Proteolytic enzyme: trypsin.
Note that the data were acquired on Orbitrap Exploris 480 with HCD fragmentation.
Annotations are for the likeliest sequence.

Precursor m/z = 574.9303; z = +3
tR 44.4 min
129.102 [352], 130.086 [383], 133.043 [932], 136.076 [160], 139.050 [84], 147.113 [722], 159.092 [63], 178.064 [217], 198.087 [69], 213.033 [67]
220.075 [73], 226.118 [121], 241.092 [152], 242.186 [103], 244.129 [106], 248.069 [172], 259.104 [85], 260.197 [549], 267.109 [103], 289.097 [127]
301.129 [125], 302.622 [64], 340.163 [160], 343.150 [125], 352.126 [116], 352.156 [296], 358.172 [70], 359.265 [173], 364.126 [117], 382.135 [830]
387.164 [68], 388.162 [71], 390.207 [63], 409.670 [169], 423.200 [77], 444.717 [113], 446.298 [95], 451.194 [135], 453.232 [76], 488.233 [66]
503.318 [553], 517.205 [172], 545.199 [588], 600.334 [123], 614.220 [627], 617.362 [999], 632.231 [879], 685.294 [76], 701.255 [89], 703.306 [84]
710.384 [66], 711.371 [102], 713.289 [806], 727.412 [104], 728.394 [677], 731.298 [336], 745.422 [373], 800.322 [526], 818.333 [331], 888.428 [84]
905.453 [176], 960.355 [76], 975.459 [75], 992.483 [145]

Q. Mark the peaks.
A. 147.113 is y1; 260.197 is y2; 359.265 is y3; 446.298 is y4; 503.318 is y5; 617.362 is y6; 745.422 is y7; 905.453 is y8; 453.232 is y8^2; 992.483 is y9; 382.135 is b3; 545.199 is b4; 632.231 is b5; 731.298 is b6; 818.333 is b7; 409.670 is b7^2; 129.102 is y1-18; 130.086 is y1-17; 242.186 is y2-18; 600.334 is y6-17; 727.412 is y7-18; 728.394 is y7-17; 888.428 is y8-17; 444.717 is y8-17^2; 975.459 is y9-17; 488.233 is y9-17^2; 364.126 is b3-18; 614.220 is b5-18; 713.289 is b6-18; 800.322 is b7-18; 960.355 is b8-18; 517.205 is a4; 703.306 is a6; 220.075 is int(SC(+57.02)-28); 226.118 is int(GSV-18); 241.092 is int(NGS-18); 244.129 is int(GSV); 248.069 is int(SC(+57.02)); 259.104 is int(NGS); 267.109 is int(EH); 289.097 is int(C(+57.02)Q); 301.129 is int(HY); 358.172 is int(NGSV); 387.164 is int(QNGS); 388.162 is int(HYS); 133.043 is C(cam) immonium; 136.076 is Y immonium

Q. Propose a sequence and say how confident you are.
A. DEHYSVSC(+57.02)QNGSVLK
Certainty: 99%

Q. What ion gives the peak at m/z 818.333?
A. Peak at m/z 818.333, assigned b7: the first 7 residues (DEHYSVS), charge 1+.

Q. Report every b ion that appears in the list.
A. b3, b4, b5, b6 and b7.

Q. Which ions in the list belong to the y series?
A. y1, y2, y3, y4, y5, y6, y7, y8 and y9.

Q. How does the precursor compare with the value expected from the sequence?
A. That is an error of +0.7 ppm, since the calculated m/z is 574.9299.